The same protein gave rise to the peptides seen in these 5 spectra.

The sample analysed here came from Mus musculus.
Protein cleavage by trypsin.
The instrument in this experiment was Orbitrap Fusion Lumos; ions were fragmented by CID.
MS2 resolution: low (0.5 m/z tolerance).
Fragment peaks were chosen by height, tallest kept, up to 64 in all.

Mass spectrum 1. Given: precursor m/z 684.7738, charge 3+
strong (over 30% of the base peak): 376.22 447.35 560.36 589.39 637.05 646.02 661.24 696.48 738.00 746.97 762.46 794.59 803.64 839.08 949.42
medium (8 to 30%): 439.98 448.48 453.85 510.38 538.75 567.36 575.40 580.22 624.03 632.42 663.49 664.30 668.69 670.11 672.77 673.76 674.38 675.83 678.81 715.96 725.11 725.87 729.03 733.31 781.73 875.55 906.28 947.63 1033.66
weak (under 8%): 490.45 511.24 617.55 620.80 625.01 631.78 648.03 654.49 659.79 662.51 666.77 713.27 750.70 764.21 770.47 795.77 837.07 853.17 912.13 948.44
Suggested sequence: (tmt)-YK(tmt)GVLGTITTLAK(tmt), very strong
Peaks accounted for: 376.22 [y1+], 447.35 [y2+], 448.48 [y2+ isotope], 453.85 [b4++], 510.38 [b5++], 538.75 [b6++], 560.36 [y3+], 589.39 [b7++], 637.05 [b8-H2O++], 646.02 [b8++], 661.24 [y4+], 678.81 [precursor-H2O+++], 696.48 [b9++], 738.00 [b10-H2O++], 746.97 [b10++], 762.46 [y5+], 794.59 [b11-H2O++], 803.64 [b11++], 839.08 [b12++], 875.55 [y6+], 1033.66 [y8+]

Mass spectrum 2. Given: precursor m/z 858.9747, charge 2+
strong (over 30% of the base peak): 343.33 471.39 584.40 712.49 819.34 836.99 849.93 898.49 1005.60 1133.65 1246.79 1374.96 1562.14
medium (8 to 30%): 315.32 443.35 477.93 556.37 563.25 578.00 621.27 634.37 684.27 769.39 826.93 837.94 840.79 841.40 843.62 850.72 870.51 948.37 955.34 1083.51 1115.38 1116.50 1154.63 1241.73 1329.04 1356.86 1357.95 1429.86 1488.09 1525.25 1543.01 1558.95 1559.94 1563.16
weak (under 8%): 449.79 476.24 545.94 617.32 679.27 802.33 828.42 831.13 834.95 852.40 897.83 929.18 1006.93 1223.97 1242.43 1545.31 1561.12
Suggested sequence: (tmt)-LQIQGEGQASSTIR, very strong
Peaks accounted for: 315.32 [a1+], 343.33 [b1+], 443.35 [a2+], 471.39 [b2+], 476.24 [y4+], 556.37 [a3+], 563.25 [y5+], 584.40 [b3+], 617.32 [y6-NH3+], 634.37 [y6+], 712.49 [b4+], 769.39 [b5+], 802.33 [y8-NH3+], 819.34 [y8+], 849.93 [precursor-H2O++], 870.51 [a6+], 898.49 [b6+], 948.37 [y9+], 955.34 [b7+], 1005.60 [y10+], 1083.51 [b8+], 1116.50 [y11-NH3+], 1133.65 [y11+], 1154.63 [b9+], 1241.73 [b10+], 1246.79 [y12+], 1374.96 [y13+], 1429.86 [b12+], 1543.01 [b13+]

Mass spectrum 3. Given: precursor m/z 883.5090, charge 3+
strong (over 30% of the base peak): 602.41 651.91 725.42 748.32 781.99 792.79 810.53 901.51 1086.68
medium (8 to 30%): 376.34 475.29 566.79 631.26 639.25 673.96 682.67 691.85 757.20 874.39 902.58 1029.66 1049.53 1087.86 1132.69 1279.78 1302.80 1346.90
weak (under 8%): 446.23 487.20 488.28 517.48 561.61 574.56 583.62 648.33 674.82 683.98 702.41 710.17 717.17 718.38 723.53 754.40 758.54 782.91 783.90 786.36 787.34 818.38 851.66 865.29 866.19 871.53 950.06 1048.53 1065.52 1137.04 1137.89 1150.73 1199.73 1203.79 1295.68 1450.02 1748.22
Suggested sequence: (tmt)-ISAGLM(ox)TGGVAVFIGQPTEVVK(tmt), very strong
Peaks accounted for: 376.34 [y1+], 475.29 [y2+], 566.79 [b10++], 574.56 [y3+], 602.41 [b11++], 651.91 [b12++], 673.96 [y10++], 723.53 [y11++], 725.42 [b13++], 781.99 [b14++], 810.53 [b15++], 818.38 [b6+], 874.39 [b16++], 901.51 [y6+], 902.58 [y6+ isotope], 1029.66 [y7+], 1086.68 [y8+], 1132.69 [b10+], 1199.73 [y9+], 1203.79 [b11+], 1302.80 [b12+], 1346.90 [y10+]

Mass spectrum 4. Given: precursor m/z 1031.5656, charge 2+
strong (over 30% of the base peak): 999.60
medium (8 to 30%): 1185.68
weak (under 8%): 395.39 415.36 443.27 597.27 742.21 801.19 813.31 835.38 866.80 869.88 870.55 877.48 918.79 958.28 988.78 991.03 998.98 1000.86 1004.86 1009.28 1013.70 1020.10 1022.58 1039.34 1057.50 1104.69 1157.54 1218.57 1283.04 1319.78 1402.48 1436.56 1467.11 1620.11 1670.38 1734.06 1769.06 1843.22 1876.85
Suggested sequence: (tmt)-VNPTTSEVQPTM(ox)GVK(tmt), very strong
Peaks accounted for: 443.27 [b2+], 877.48 [y6+], 958.28 [b7+], 1057.50 [b8+], 1104.69 [y8+], 1185.68 [b9+], 1734.06 [y14+]

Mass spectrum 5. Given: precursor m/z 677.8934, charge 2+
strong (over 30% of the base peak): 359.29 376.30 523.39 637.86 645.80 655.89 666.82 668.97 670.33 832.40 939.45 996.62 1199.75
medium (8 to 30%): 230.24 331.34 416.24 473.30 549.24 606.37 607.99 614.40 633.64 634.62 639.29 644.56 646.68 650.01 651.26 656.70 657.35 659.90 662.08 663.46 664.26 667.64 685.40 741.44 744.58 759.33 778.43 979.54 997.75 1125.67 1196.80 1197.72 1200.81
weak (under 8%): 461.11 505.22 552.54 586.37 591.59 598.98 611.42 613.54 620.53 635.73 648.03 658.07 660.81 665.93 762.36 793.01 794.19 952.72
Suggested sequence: (tmt)-EGPTAFFK(tmt), very strong
Peaks accounted for: 331.34 [a1+], 359.29 [b1+], 376.30 [y1+], 416.24 [b2+], 523.39 [y2+], 586.37 [a4+], 614.40 [b4+], 657.35 [a5+], 668.97 [precursor-H2O++], 670.33 [y3+], 685.40 [b5+], 741.44 [y4+], 832.40 [b6+], 939.45 [y6+], 979.54 [b7+], 996.62 [y7+], 997.75 [y7+ isotope]

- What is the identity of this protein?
  Mitochondrial brown fat uncoupling protein 1 (Ucp1, P12242).

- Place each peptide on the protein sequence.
  VNPTTSEVQPTMGVK (2-16), LQIQGEGQASSTIR (41-54), YKGVLGTITTLAK (55-67), ISAGLMTGGVAVFIGQPTEVVK (117-138), EGPTAFFK (262-269).

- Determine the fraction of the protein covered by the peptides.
  Out of 307 residues, 72; that is 23%.